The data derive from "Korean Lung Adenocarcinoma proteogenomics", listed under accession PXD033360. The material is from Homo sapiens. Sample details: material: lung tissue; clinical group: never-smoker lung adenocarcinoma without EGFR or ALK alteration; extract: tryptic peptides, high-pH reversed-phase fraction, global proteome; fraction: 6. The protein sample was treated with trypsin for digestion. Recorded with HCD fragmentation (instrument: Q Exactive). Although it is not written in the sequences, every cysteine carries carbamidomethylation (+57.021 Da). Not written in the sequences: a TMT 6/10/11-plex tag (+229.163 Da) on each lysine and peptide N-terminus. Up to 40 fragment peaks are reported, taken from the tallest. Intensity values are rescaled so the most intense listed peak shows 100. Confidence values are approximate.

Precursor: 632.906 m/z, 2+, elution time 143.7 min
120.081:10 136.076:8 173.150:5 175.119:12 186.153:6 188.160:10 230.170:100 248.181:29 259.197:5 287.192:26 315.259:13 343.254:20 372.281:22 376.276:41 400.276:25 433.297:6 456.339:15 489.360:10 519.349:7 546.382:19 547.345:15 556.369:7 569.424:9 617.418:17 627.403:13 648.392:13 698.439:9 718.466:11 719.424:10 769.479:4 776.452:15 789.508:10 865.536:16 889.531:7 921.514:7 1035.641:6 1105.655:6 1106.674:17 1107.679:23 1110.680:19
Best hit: GIFTAGLK
P(correct): 99%
Also possible: nothing close
Mods: only the fixed ones
Elemental formula: C54[13C]8H103N11[15N]2O14
Calculated monoisotopic mass: 1263.7957 Da
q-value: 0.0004
From protein: Isoform 3 of Phosphatidate cytidylyltransferase, mitochondrial (TAMM41, Q96BW9-3)
Organism: Homo sapiens
Measured neutral mass: 1263.797 Da
Residues whose order the peaks leave open: none
Assignments: 120.081 (immonium F), 230.170 (intact tag), 259.197 (a1), 287.192 (b1), 372.281 (a2), 376.276 (y1), 400.276 (b2), 489.360 (y2), 519.349 (a3), 546.382 (y3), 547.345 (b3), 617.418 (y4), 648.392 (b4), 718.466 (y5), 719.424 (b5), 776.452 (b6), 865.536 (y6), 889.531 (b7)